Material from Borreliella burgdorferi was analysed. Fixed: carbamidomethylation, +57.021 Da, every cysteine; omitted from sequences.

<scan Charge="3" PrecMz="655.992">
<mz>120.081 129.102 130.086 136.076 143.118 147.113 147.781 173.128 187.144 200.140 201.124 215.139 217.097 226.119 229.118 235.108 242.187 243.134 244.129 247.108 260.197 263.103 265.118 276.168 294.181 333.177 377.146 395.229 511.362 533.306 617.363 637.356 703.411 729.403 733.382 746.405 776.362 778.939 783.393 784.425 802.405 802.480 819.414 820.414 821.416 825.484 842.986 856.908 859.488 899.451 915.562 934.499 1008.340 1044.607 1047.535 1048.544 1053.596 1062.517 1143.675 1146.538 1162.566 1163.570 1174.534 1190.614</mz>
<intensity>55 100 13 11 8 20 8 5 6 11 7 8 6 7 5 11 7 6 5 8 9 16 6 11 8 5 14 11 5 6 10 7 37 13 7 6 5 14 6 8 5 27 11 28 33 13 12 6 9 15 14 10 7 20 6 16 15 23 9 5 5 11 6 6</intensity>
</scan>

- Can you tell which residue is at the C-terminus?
  Lysine, symbol K.

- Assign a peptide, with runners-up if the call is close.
  M[Oxidation]SKIDNAKYDFLETFK
Match confidence: secure
Runners-up: none close

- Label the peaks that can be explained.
  y1-H2O at 129.102, immonium F at 120.081, y8 at 1062.517, y1 at 147.113, y7 at 899.451, y1-NH3 at 130.086, y3 at 395.229, immonium Y at 136.076, y2-H2O at 276.168, y6 at 784.425, y2 at 294.181, y5 at 637.356, y9 at 1190.614, b7 at 776.362, y13^2+ at 802.405

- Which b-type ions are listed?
  b7.

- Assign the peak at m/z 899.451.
  The identity of the m/z 899.451 peak is y7: the last 7 residues (DFLETFK), charge 1+.